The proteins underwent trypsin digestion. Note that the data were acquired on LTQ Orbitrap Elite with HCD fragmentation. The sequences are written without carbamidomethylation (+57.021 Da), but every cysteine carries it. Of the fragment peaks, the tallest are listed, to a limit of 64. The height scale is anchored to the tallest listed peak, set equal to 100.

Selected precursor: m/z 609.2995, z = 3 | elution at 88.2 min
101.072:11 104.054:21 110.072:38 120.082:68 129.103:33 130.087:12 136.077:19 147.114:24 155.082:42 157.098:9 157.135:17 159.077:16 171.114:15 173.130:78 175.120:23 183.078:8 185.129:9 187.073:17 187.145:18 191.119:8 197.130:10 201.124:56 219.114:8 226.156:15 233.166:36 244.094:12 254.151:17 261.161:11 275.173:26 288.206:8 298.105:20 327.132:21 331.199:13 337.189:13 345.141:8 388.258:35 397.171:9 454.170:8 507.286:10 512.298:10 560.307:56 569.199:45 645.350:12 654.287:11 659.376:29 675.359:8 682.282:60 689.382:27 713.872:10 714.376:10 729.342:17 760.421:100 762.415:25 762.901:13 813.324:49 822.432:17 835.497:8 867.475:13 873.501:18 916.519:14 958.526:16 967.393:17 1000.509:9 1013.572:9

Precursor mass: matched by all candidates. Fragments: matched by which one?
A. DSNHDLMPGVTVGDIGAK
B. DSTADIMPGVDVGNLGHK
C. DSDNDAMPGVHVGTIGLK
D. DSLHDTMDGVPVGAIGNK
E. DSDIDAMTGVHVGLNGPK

DSNHDLMPGVTVGDIGAK, option A. Matching the b and y ions to the spectrum gives 14 for A, 1 for B, 1 for C, 1 for D and 1 for E.

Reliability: 0.99
Peak identities:
104.05,imm(M)
110.07,imm(H)
129.10,y1-H2O
130.09,y1-NH3
147.11,y1
155.08,int PG
157.10,int GV
171.11,int IG
201.12,y2-NH3
254.15,int PGV
275.17,y3
388.26,y4
454.17,b4
507.29,y11++
560.31,y6
569.20,b5
654.29,a6
659.38,y7
682.28,b6
760.42,y8
813.32,b7
916.52,y10
967.39,b9
1013.57,y11